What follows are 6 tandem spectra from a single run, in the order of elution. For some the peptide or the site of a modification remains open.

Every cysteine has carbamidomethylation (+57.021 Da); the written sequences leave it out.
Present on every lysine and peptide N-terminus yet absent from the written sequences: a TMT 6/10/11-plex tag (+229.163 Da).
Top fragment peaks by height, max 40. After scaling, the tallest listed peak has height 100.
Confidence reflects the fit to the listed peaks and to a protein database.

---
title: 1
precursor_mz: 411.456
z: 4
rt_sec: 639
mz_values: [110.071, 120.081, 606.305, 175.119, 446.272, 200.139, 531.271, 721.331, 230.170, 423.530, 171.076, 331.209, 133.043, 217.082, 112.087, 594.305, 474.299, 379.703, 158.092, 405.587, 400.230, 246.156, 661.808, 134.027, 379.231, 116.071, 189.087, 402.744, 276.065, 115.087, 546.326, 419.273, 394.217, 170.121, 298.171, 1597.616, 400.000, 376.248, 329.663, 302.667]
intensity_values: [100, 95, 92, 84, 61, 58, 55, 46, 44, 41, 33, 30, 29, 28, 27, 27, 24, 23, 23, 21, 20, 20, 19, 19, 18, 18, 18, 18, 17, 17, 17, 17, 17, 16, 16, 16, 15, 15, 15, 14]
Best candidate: no reliable match

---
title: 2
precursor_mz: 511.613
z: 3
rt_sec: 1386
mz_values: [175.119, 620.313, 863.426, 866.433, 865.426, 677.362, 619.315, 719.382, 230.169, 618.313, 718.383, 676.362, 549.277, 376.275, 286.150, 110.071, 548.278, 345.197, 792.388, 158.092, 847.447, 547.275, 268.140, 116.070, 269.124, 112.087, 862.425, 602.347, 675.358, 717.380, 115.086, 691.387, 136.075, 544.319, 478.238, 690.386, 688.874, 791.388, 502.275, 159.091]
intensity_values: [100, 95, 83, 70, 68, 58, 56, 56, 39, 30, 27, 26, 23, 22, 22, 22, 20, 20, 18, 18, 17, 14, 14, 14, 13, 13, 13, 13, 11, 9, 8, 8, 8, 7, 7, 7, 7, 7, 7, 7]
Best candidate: not identified

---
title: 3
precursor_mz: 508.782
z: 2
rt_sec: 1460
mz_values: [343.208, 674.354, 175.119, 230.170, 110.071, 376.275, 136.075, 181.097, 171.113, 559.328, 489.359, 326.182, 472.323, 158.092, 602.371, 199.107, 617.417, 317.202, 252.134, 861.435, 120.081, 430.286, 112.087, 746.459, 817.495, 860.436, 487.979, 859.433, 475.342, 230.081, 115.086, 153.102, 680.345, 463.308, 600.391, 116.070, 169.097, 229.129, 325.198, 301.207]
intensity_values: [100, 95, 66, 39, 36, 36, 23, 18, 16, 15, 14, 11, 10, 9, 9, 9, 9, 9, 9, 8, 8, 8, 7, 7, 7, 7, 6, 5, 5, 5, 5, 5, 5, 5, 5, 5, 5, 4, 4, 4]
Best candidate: SIEDPAR (prob. 45%)
Ions assigned: 112.087 -> imm(R-NH3) | 158.092 -> y1-NH3+ | 169.097 -> PA internal | 175.119 -> y1+ | 229.129 -> y2-NH3+ | 230.170 -> intact tag | 317.202 -> b1+ | 325.198 -> y3-H2O+ | 326.182 -> y3-NH3+ | 343.208 -> y3+ | 430.286 -> b2+ | 559.328 -> b3+ | 674.354 -> b4+

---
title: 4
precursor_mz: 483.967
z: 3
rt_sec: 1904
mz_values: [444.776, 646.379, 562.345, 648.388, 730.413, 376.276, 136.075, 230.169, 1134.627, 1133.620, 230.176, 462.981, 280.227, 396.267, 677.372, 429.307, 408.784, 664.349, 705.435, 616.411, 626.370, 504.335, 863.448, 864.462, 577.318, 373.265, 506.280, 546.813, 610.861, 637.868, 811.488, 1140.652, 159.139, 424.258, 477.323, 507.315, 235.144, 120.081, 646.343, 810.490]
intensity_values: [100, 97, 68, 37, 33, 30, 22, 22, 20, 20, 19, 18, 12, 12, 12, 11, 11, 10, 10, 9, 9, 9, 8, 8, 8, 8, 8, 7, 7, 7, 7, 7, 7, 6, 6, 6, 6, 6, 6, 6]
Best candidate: no peptide assigned

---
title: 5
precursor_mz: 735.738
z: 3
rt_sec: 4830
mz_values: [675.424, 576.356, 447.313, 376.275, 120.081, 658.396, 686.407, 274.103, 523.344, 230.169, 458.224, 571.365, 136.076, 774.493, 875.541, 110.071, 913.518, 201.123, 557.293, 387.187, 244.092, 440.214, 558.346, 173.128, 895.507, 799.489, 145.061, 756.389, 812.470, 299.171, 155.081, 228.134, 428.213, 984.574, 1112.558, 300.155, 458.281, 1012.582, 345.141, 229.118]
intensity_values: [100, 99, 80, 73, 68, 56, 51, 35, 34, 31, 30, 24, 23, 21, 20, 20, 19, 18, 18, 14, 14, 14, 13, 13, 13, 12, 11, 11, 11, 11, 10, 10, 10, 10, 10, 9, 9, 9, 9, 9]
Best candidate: unknown

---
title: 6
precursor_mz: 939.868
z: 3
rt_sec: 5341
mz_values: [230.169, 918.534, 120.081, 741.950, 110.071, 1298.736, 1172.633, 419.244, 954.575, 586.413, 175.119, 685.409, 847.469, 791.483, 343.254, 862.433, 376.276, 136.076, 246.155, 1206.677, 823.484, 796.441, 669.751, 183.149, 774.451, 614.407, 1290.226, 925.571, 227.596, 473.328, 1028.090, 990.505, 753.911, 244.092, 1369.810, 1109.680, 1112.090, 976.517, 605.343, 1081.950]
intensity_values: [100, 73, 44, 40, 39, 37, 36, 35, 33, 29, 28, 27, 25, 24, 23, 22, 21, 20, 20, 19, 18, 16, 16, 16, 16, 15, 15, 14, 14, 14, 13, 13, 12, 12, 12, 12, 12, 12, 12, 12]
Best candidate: LSAIM[Oxidation]EKGELVPLDTVLDMLR (prob. 85%)
Calculated monoisotopic mass: 2816.5797 Da
Explained intensity: 42%
Protein's organism: Mus musculus
Ions assigned: 175.119 -> y1+ | 230.169 -> intact tag | 343.254 -> b1+ | 419.244 -> y3+ | 473.328 -> a3+ | 586.413 -> a4+ | 614.407 -> b4+ | 823.484 -> b11++ | 847.469 -> y7+ | 918.534 -> prec-CH4SO+++ | 1172.633 -> y10+ | 1369.810 -> b9-CH4SO+

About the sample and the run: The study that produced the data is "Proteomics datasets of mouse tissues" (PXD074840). The sample was taken from Mus musculus. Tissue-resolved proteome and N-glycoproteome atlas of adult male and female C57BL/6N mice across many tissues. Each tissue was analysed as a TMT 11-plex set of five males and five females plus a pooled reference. Recorded for this sample: strain: C57BL/6N; sex: male and female mixed in TMT set. The digest was prepared with trypsin. For these measurements the instrument was Orbitrap Exploris 240 and fragmentation was done by HCD.